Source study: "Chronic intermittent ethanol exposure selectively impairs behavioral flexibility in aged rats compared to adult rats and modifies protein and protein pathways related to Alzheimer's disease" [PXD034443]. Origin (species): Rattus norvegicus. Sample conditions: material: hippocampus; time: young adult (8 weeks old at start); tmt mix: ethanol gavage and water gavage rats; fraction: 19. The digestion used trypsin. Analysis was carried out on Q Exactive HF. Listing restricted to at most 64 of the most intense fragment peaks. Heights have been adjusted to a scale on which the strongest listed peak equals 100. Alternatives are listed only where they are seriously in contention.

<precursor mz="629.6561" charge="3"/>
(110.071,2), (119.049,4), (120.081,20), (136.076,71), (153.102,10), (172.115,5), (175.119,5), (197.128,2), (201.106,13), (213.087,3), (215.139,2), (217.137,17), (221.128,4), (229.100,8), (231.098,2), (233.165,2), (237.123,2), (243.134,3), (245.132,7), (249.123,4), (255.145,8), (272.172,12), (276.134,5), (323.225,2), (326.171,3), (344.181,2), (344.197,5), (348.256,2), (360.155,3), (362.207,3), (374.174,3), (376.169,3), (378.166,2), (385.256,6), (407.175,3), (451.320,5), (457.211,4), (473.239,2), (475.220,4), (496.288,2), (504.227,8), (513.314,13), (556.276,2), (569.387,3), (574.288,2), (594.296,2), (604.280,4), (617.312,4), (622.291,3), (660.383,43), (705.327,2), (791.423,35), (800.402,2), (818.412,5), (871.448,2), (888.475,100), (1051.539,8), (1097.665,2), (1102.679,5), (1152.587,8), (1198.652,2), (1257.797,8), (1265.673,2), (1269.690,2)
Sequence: MLETFLTYPMFQIPR (99%)
Mods: none
Formula: C89H135N19O22S2
Precursor error: -0.3 ppm
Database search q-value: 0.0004
Measured neutral mass: 1885.946 Da
Residues the ladder does not order: M1-L2
Peak assignments: imm F = 120.081; imm Y = 136.076; y1 = 175.119; int(LT-H2O) = 197.128; int(PM-CO) = 201.106; int(ET-H2O) = 213.087; int(LT) = 215.139; a2 = 217.137; int(TF-CO) = 221.128; int(PM) = 229.100; int(ET) = 231.098; int(LE) = 243.134; b2 = 245.132; int(TF) = 249.123; y2-NH3 = 255.145; y2 = 272.172; int(FQ) = 276.134; int(LET-H2O) = 326.171; int(LET) = 344.181; int(TFL-H2O) = 344.197; int(ETF-H2O) = 360.155; int(TFL) = 362.207; b3 = 374.174; int(PMF) = 376.169; int(ETF) = 378.166; y3 = 385.256; int(MFQ) = 407.175; b4-H2O = 457.211; b4 = 475.220; y4-NH3 = 496.288; int(PMFQ) = 504.227; y4 = 513.314; a5 = 594.296; b5-H2O = 604.280; int(PMFQI) = 617.312; b5 = 622.291; y5 = 660.383; y6 = 791.423; b7-H2O = 818.412; y7-NH3 = 871.448; y7 = 888.475; y8 = 1051.539; y9 = 1152.587; y10 = 1265.673